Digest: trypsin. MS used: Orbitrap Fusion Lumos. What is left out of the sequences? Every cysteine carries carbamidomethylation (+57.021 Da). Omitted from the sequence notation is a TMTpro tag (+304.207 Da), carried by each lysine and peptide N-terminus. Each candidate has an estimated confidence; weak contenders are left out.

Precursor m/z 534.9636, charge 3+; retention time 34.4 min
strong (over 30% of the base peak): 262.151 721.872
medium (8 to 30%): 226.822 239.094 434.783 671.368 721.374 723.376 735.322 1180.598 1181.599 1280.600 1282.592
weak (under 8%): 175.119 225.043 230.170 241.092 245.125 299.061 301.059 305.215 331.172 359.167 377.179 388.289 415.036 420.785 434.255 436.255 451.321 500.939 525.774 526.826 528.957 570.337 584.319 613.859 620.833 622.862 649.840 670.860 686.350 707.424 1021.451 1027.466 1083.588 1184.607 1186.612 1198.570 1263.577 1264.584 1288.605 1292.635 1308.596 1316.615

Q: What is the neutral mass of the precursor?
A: Neutral mass = 3 × (m/z − 1.00728) = 1601.869 Da.

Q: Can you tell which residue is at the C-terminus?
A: That is arginine (R).

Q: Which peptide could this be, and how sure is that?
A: MKPSSSN[+0.9840]SR (prob. 0.99)

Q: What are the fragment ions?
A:
y2: 262.15
b7²⁺: 671.37
b2²⁺: 434.78
y7: 735.32
y1: 175.12
tag ion: 305.22
b1: 436.26
y2-NH3: 245.13
y3: 377.18
b4²⁺: 526.83
y3-H2O: 359.17
precursor-H2O³⁺: 528.96
b5²⁺: 570.34
y8²⁺: 584.32
b6²⁺: 613.86

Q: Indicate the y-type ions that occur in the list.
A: y1, y2, y3, y7 and y8.

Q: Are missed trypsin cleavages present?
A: Zero.

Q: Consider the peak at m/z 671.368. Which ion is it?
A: m/z 671.368 is due to b7²⁺, that is, the first 7 residues (MKPSSSN), charge 2+.

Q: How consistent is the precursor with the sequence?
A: The theoretical m/z is 534.9637, which gives an error of -0.2 ppm.